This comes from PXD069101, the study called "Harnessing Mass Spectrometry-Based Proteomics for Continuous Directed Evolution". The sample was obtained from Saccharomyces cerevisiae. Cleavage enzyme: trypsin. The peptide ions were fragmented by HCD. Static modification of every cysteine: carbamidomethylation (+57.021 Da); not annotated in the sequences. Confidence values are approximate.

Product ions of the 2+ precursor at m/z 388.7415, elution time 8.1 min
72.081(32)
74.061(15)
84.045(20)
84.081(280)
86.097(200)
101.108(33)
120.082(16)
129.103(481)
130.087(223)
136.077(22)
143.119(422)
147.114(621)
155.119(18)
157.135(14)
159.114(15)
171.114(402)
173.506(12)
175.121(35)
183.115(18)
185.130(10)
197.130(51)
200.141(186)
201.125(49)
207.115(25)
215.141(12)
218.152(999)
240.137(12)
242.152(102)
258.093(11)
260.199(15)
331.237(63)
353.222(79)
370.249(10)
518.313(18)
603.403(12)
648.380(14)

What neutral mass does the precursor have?
775.468 Da; that is (m/z − 1.00728) times 2.

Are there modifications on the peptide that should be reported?
Nope.

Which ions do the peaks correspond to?
84.081 imm(K-NH3) | 86.097 imm(L/I) | 101.108 a1 | 129.103 y1-H2O | 130.087 y1-NH3 | 147.114 y1 | 260.199 y2 | 648.380 y6

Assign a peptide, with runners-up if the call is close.
  KGSMLLK [0.95]

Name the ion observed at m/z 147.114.
m/z 147.114 is identified as y1, representing the last residue (K), charge 1+.